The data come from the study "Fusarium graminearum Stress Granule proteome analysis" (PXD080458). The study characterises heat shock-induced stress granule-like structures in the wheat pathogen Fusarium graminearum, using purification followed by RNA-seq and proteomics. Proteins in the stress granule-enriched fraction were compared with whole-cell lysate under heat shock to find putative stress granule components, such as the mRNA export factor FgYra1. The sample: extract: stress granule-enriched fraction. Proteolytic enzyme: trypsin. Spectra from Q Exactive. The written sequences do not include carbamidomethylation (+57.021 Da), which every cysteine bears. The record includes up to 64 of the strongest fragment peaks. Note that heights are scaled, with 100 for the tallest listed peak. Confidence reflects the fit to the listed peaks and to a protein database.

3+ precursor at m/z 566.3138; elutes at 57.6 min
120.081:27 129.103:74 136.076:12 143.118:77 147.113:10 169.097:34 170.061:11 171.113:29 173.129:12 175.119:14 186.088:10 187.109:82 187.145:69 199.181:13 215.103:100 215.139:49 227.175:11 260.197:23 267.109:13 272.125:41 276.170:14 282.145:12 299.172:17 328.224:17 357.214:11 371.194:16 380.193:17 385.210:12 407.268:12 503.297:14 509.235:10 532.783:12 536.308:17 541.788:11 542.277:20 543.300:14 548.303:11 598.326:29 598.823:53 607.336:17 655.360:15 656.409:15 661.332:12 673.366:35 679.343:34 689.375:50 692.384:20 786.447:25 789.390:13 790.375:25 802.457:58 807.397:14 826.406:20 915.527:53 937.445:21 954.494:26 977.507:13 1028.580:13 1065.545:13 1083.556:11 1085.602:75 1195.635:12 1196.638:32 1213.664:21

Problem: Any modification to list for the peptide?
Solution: No, none to report.

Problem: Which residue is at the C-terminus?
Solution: Leucine or isoleucine, written L/I.

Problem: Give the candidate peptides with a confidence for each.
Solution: VDVGIQGLELHEFKL (99%)

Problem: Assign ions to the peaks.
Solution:
F immonium 120.081
a2+ 187.109
b2+ 215.103
y2+ 260.197
internal-DVG 272.125
internal-GIQ 299.172
b4+ 371.194
internal-ELH 380.193
y6-NH3++ 385.210
y3+ 407.268
internal-ELHE 509.235
y4+ 536.308
internal-HEFK 542.277
y9++ 543.300
y10-H2O++ 598.326
y10-NH3++ 598.823
y10++ 607.336
y5-H2O+ 655.360
y5+ 673.366
y12++ 692.384
y6+ 786.447
y8+ 1028.580
y9+ 1085.602
y10-H2O+ 1195.635
y10-NH3+ 1196.638
y10+ 1213.664
Probably mixed in: TLIIWNLTR, charge 2, m/z 565.34; its peaks: y1+ 175.119, b2+ 215.139, y2+ 276.170, b3+ 328.224, y4+ 503.297, y5+ 689.375, y6+ 802.457